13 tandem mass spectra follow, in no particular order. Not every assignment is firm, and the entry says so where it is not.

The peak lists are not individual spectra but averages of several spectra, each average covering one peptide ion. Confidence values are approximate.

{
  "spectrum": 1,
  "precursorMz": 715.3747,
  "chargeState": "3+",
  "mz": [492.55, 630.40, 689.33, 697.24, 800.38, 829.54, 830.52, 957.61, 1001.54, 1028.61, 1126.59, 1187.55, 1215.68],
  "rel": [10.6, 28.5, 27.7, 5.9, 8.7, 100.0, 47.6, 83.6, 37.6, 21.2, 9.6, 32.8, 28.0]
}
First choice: LHGHEDLQAN[Deamidated]AQTVLEVLR (confidence 0.90)
Source protein: Bifunctional protein TrpGD (trpGD, P00904); Order not fixed by the main ion series: L1-D6, L7-A9, T13-R19
Peak assignments: [(492.55, "b9-H2O 2+"), (689.33, "b6"), (829.54, "y7"), (830.52, "y7 isotope"), (957.61, "y8"), (1001.54, "b9"), (1028.61, "y9"), (1126.59, "y10-NH3"), (1187.55, "b11")]

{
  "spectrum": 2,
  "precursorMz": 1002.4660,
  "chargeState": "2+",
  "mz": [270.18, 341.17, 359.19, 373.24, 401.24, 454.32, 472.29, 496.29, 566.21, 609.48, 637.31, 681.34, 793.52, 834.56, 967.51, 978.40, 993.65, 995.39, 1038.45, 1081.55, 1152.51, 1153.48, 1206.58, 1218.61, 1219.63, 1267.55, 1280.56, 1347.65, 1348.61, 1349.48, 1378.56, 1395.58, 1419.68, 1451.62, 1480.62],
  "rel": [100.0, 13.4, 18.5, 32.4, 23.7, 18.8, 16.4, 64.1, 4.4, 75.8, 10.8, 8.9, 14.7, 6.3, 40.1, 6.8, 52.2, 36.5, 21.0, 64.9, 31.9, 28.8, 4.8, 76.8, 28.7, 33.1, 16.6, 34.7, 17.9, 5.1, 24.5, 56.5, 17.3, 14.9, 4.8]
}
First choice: ESAIANAEHNDGADIDDL[Label:13C(6)]K (confidence 0.99)
Source protein: Large ribosomal subunit protein uL22 (rplV, P61175); Order not fixed by the main ion series: E1-I4, N6-A7, G12-A13, D16-K19
Peak assignments: [(270.18, "b3-H2O"), (373.24, "a4"), (401.24, "b4"), (454.32, "b5-H2O"), (472.29, "b5"), (496.29, "y4"), (609.48, "y5"), (793.52, "y15-H2O 2+"), (834.56, "y8-H2O"), (967.51, "y9"), (993.65, "precursor-H2O 2+"), (1081.55, "y10"), (1152.51, "b11"), (1153.48, "b11 isotope"), (1218.61, "y11"), (1219.63, "y11 isotope"), (1280.56, "b13"), (1347.65, "y12"), (1348.61, "y12 isotope"), (1378.56, "b14-NH3"), (1395.58, "b14"), (1480.62, "a15")]

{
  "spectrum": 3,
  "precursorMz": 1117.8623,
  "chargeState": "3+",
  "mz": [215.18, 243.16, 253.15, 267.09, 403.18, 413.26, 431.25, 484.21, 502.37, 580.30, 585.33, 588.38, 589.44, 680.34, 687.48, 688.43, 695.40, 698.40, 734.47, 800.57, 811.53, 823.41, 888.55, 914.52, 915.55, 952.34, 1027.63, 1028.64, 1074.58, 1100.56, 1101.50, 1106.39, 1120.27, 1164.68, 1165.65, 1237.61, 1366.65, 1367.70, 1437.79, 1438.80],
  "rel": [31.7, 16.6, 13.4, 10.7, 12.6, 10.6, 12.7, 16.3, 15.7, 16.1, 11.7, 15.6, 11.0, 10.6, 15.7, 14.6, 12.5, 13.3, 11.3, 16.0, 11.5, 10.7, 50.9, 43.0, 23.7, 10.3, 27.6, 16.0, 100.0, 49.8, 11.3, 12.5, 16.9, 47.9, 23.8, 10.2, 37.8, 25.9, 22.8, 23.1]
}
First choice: ELAEHN[Deamidated]GAEGDLEADYQAASDHLNLVQTALR (confidence 0.90)
Source protein: Chromosome partition protein MukB (mukB, P22523); Order not fixed by the main ion series: E1-L2, A3-H5, G7-A8, G10-L12, A14-A18, A19-D21, Q27-R31
Peak assignments: [(215.18, "a2"), (243.16, "b2"), (580.30, "b5"), (588.38, "y5"), (687.48, "y6"), (695.40, "b6"), (800.57, "y7"), (823.41, "b8"), (914.52, "y8"), (915.55, "y8 isotope"), (952.34, "b9"), (1027.63, "y9"), (1028.64, "y9 isotope"), (1164.68, "y10"), (1165.65, "y10 isotope"), (1237.61, "b12"), (1366.65, "b13"), (1367.70, "b13 isotope"), (1437.79, "y13")]

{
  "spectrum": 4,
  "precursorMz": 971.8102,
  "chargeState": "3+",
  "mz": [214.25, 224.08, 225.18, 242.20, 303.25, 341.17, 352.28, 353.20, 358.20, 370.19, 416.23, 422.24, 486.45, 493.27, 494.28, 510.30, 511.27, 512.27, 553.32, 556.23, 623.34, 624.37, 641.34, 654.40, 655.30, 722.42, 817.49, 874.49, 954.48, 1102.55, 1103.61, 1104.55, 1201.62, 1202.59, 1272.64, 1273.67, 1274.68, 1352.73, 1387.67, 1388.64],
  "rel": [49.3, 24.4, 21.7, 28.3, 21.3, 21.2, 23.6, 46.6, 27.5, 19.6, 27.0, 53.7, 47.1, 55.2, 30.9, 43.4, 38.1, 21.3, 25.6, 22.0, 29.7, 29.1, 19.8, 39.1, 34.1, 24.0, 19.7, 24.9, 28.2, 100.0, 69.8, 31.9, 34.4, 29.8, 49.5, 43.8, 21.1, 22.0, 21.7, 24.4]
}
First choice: QLQSALVETAQN[Deamidated]NQDAVMPGYTHLQR (confidence 0.50); QLQSALVETAQNN[Deamidated]QDAVMPGYTHLQR (confidence 0.45)
Same sequence; the site is what is uncertain.
Source protein: Argininosuccinate lyase (argH, P11447)
Peak assignments, taking the likeliest candidate: [(214.25, "a2"), (224.08, "b2-H2O"), (242.20, "b2"), (303.25, "y2"), (352.28, "b3-H2O"), (353.20, "b3-NH3"), (370.19, "b3"), (416.23, "y3"), (486.45, "y8 2+"), (510.30, "b5-H2O"), (553.32, "y4"), (623.34, "b6-H2O"), (641.34, "b6"), (654.40, "y5"), (722.42, "b7-H2O"), (817.49, "y6"), (874.49, "y7"), (954.48, "y8-NH3"), (1102.55, "y9"), (1103.61, "y9 isotope"), (1201.62, "y10"), (1202.59, "y10 isotope"), (1272.64, "y11"), (1273.67, "y11 isotope"), (1387.67, "y12")]

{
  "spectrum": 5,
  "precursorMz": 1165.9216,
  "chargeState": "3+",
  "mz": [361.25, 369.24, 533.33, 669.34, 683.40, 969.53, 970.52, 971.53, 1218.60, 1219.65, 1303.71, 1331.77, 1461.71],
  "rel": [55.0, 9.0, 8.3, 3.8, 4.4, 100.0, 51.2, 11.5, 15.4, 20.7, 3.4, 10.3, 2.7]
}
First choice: APEVNGTALTIEPGTGLEQGGQGVHIPLPEGDWR (confidence 0.60)
Peak assignments: [(361.25, "y2"), (369.24, "a4"), (533.33, "y4"), (669.34, "b7"), (969.53, "y8"), (970.52, "y8 isotope"), (1219.65, "y10"), (1303.71, "b27-H2O 2+")]

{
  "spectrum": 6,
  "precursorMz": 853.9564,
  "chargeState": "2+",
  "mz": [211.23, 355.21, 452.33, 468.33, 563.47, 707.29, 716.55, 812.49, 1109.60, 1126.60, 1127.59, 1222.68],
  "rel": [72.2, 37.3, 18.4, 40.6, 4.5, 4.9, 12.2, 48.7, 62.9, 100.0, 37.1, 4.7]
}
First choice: ADAPLIQWDATSATL[Label:13C(6)]K (confidence 0.90)
Source protein: Cytidine deaminase (cdd, P0ABF6); Order not fixed by the main ion series: A1-P4, Q7-W8, D9-K16
Peak assignments: [(355.21, "b4"), (468.33, "b5"), (563.47, "b6-H2O"), (716.55, "y13-H2O 2+"), (812.49, "y8"), (1109.60, "y10-NH3"), (1126.60, "y10"), (1127.59, "y10 isotope"), (1222.68, "y11-NH3")]

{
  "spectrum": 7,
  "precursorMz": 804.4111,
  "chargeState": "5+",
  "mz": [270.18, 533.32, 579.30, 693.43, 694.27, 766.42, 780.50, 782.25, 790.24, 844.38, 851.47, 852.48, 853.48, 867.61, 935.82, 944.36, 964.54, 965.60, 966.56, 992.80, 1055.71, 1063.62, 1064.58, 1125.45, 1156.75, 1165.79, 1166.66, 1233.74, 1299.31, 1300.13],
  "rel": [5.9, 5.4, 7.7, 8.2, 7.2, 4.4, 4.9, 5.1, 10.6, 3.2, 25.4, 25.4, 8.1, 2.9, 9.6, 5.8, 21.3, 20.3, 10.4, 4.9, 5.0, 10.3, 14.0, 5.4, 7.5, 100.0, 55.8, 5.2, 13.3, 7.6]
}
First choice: GGTDLHALQQALDVEHLADDDDIATVAGLVISANGHIPR (confidence 0.90)
Source protein: UPF0053 inner membrane protein YoaE (yoaE, P0AEC0); Order not fixed by the main ion series: G1-A18, I23-A27, G28-L29, S32-A33, G35-R39
Peak assignments: [(579.30, "y5"), (693.43, "y6"), (851.47, "y8"), (935.82, "b18 2+"), (964.54, "y9"), (1063.62, "y10"), (1064.58, "a11"), (1156.75, "b22-H2O 2+"), (1165.79, "b22 2+"), (1233.74, "y12"), (1299.31, "b25-H2O 2+")]

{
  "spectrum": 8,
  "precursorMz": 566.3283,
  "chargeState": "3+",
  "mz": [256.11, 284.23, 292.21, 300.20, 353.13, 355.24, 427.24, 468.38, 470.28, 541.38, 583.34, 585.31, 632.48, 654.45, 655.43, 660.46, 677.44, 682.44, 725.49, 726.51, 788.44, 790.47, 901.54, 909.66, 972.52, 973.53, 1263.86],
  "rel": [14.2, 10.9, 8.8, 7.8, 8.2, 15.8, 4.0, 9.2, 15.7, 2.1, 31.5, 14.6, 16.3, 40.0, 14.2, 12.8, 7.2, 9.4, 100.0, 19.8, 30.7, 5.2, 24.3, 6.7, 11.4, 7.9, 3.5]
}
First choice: GEL[Label:13C(6)]KPEQLAAAL[Label:13C(6)]VSMK (confidence 0.90)
Source protein: Bifunctional protein TrpGD (trpGD, P00904); Order not fixed by the main ion series: G1-K4, P5-E6, L12-K16
Peak assignments: [(292.21, "y5 2+"), (583.34, "y5"), (632.48, "y12 2+"), (654.45, "y6"), (655.43, "y6 isotope"), (660.46, "b6"), (725.49, "y7"), (726.51, "y7 isotope"), (788.44, "b7"), (901.54, "b8"), (909.66, "y9"), (972.52, "b9"), (973.53, "b9 isotope"), (1263.86, "y12")]

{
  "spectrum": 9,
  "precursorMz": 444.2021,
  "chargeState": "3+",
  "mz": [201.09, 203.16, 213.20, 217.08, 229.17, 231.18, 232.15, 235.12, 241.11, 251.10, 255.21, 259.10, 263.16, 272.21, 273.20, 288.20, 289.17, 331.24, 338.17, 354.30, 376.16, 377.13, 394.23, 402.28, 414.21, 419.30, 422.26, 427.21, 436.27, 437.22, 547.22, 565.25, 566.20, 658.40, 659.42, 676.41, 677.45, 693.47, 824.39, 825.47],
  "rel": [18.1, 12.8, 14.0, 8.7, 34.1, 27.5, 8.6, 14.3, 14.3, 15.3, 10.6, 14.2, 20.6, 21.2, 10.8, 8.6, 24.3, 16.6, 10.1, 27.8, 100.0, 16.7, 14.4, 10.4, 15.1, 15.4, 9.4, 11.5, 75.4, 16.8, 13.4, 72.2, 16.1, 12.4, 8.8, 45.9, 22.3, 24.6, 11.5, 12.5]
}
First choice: LDFMMQEFNR (confidence 0.99)
Source protein: Endoribonuclease YicC (yicC, P23839); Order not fixed by the main ion series: L1-D2, N9-R10
Peak assignments: [(201.09, "a2"), (229.17, "b2"), (289.17, "y2"), (376.16, "b3"), (377.13, "b3 isotope"), (436.27, "y3"), (437.22, "y3 isotope"), (565.25, "y4"), (566.20, "y4 isotope"), (693.47, "y5"), (824.39, "y6")]

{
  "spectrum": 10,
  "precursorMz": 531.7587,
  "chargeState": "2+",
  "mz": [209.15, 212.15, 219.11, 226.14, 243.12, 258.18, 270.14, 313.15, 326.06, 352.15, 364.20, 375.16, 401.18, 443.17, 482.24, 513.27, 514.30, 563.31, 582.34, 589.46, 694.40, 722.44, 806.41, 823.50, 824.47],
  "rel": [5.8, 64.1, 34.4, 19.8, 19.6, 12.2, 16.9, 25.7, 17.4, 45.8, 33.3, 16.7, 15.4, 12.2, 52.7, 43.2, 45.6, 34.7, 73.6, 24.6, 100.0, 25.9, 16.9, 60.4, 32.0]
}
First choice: Q[Gln->pyro-Glu]QEIAFTDK (confidence 0.90)
Source protein: Histidine-binding periplasmic protein (hisJ, P0AEU0); Order not fixed by the main ion series: Q1-Q2, A5-K9
Peak assignments: [(212.15, "a2"), (352.15, "b3-NH3"), (482.24, "b4"), (694.40, "y6"), (806.41, "y7-NH3"), (823.50, "y7"), (824.47, "y7 isotope")]

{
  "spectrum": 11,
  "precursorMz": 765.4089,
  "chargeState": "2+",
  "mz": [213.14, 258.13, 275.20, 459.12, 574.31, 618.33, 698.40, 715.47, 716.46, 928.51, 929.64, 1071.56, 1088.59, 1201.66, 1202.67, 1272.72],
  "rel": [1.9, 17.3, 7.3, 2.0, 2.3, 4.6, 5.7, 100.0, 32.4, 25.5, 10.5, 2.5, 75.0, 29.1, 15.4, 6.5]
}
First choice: GSLAIC[Carbamidomethyl]NVPGSSLVR (confidence 0.99)
Source protein: Glutamine--fructose-6-phosphate aminotransferase [isomerizing] (glmS, P17169); Order not fixed by the main ion series: G1-L3, N7-V8, G10-R15
Peak assignments: [(258.13, "b3"), (574.31, "a6"), (618.33, "y6"), (715.47, "y7"), (928.51, "y9"), (929.64, "y9 isotope"), (1071.56, "y10-NH3"), (1088.59, "y10"), (1201.66, "y11"), (1202.67, "y11 isotope"), (1272.72, "y12")]

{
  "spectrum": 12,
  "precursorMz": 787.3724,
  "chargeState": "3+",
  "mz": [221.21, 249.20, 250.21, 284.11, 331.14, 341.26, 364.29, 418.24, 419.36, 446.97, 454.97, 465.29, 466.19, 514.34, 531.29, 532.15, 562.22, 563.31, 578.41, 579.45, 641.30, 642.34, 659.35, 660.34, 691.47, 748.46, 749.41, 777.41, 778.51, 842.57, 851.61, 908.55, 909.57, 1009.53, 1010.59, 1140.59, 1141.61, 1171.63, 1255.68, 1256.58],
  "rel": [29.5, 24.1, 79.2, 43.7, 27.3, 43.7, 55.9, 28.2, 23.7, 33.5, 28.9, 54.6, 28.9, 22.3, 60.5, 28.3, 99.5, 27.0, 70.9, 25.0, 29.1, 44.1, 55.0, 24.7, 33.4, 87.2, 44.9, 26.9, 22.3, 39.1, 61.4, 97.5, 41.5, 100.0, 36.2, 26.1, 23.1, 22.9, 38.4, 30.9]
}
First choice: MTANLQPGEYDMTC[Carbamidomethyl]GLL[Label:13C(6)]TNPK (confidence 0.99)
Source protein: Iron uptake system component EfeO (efeO, P0AB24); Order not fixed by the main ion series: M1-N4, P7-Y10, L17-K21
Peak assignments: [(341.26, "y3-NH3"), (418.24, "b4"), (454.97, "y8 2+"), (514.34, "b5-NH3"), (531.29, "b5"), (532.15, "b5 isotope"), (578.41, "y5"), (579.45, "y5 isotope"), (641.30, "b6-H2O"), (642.34, "b6-NH3"), (659.35, "b6"), (660.34, "b6 isotope"), (691.47, "y6"), (748.46, "y7"), (749.41, "y7 isotope"), (851.61, "y15 2+"), (908.55, "y8"), (909.57, "y8 isotope"), (1009.53, "y9"), (1010.59, "y9 isotope"), (1140.59, "y10"), (1141.61, "y10 isotope"), (1255.68, "y11"), (1256.58, "y11 isotope")]

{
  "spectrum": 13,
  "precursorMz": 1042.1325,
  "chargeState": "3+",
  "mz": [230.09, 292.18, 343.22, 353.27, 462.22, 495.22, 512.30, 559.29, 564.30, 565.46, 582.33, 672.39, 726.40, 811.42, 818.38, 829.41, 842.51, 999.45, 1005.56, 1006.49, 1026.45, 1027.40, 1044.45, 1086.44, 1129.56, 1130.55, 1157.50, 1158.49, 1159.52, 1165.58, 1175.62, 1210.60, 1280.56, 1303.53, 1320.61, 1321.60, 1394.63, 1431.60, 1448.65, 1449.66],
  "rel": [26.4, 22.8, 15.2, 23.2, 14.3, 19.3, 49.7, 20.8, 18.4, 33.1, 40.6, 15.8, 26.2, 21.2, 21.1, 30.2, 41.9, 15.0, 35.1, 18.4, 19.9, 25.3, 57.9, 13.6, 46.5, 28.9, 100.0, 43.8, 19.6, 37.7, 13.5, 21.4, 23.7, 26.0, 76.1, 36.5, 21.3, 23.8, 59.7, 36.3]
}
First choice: ASC[Carbamidomethyl]GQTSHTNLYQPANNDC[Carbamidomethyl]YLFDNL[Label:13C(6)]SK (confidence 0.90)
Source protein: Cellulose biosynthesis protein BcsG (bcsG, P37659); Order not fixed by the main ion series: A1-H8, T9-N10, P14-N16, L21-F22, D23-N24, L25-K27
Peak assignments: [(353.27, "y3"), (564.30, "y5-H2O"), (582.33, "y5"), (811.42, "b8-H2O"), (829.41, "b8"), (842.51, "y7"), (1005.56, "y8"), (1006.49, "y8 isotope"), (1026.45, "b10-H2O"), (1027.40, "b10-NH3"), (1044.45, "b10"), (1129.56, "a11"), (1157.50, "b11"), (1158.49, "b11 isotope"), (1165.58, "y9"), (1280.56, "y10"), (1303.53, "b12-NH3"), (1320.61, "b12"), (1321.60, "b12 isotope"), (1394.63, "y11"), (1431.60, "b13-NH3"), (1448.65, "b13"), (1449.66, "b13 isotope")]

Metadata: The sample was sourced from Escherichia coli. Which fragmentation method? HCD. Fragment masses are of low resolution, good to about 0.5 m/z.